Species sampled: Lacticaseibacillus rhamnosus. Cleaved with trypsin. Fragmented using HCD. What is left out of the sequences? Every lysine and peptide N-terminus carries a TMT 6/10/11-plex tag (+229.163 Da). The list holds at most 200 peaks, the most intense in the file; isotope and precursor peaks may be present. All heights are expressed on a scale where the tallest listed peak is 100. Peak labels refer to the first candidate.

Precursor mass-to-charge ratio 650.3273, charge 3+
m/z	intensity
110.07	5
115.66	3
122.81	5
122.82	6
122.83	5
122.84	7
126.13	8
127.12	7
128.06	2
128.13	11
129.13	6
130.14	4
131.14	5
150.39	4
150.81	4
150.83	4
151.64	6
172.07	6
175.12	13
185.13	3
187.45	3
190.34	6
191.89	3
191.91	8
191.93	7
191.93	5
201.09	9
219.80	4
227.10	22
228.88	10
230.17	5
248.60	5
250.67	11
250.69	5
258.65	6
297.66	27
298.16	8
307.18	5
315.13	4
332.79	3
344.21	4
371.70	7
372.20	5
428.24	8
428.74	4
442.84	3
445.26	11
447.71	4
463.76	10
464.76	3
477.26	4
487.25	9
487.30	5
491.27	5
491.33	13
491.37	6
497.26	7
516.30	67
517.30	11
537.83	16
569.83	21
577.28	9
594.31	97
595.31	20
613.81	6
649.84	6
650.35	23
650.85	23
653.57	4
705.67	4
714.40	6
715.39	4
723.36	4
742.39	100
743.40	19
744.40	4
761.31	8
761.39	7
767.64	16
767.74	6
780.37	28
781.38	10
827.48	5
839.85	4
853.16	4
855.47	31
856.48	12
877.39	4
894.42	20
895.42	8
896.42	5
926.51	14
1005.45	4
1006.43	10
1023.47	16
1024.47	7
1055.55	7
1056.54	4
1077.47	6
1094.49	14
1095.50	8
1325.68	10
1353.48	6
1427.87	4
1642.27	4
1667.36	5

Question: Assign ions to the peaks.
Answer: y1 +R at 175.12, y4 +GQH at 497.26, y5 +P at 594.31, y5++ at 297.66, y6 +E at 723.36, y7 +G at 780.37, y8 +N at 894.42, y8++ at 447.71, y9 +E at 1023.47, y10 +A at 1094.49, b1 +N at 344.21, b2 +T at 445.26, b3 +A at 516.30, b5 +PE at 742.39, b6 +I at 855.47, b7 +A at 926.51, b8 +E at 1055.55, y5-NH3 at 577.28, y8-NH3 at 877.39, y9-H2O at 1005.45, y9-NH3 at 1006.43, y10-NH3 at 1077.47, a5 at 714.40, a6 at 827.48, int. NG at 172.07, int. IA at 185.13, int. AE at 201.09, int. PE at 227.10, int. AEN at 315.13, Imm-H at 110.07, cleaved tag at 230.17, reporter at 126.13, reporter at 127.12, reporter at 128.13, reporter at 129.13, reporter at 130.14, reporter at 131.14, y5++ isotope at 298.16, b3 isotope at 517.30, y5 isotope at 595.31, a5 isotope at 715.39, b5 isotope at 743.40, b5 2nd isotope at 744.40, y7 isotope at 781.38, b6 isotope at 856.48, y8 isotope at 895.42, y8 2nd isotope at 896.42, y9 isotope at 1024.47, y10 isotope at 1095.50

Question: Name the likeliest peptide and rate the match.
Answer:
#1 NTAPEIAENGEPGQHR (near certain, 99%)

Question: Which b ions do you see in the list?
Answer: b1, b2, b3, b5, b6, b7 and b8.

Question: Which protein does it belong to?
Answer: GTPase Obg (obgE, A0AAP8J200), residues 134 to 149.